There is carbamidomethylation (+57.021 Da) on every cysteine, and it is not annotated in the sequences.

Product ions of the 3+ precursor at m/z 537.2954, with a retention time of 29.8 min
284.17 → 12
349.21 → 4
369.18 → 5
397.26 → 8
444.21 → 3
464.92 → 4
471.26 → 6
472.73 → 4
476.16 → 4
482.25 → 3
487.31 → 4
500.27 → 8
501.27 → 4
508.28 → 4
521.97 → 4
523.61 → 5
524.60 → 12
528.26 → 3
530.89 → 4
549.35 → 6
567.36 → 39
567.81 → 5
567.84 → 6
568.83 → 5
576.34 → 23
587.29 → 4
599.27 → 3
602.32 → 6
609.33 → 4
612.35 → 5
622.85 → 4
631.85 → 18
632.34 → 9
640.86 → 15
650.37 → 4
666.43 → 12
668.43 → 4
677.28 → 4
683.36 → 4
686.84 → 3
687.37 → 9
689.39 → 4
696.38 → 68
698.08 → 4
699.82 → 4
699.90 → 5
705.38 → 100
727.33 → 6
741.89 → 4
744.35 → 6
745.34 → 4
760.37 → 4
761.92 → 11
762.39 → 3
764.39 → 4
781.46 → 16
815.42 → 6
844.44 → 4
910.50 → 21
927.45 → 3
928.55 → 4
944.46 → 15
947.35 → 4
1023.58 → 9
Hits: {"SIEEKIEDVGLLHK": "70%", "SLEEKIEDVGLLHK": "30%"}
Labelled peaks, taking the likeliest candidate:
y2: 284.17
y3: 397.26
b8^2: 472.73
y5: 567.36
y10^2: 576.34
y11-H2O^2: 631.85
y11^2: 640.86
y6: 666.43
b6-NH3: 683.36
y12-H2O^2: 696.38
y12^2: 705.38
y13^2: 761.92
y7: 781.46
y8: 910.50
b8: 944.46
y9: 1023.58

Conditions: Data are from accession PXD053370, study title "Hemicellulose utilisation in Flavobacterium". The sample analysed here came from Flavobacterium sp. F52. Sample conditions: strain: DSM2064 (UW101); material: whole cells; medium: minimal A medium with xyloglucan. Digestion enzyme: trypsin. The instrument used was Orbitrap Fusion.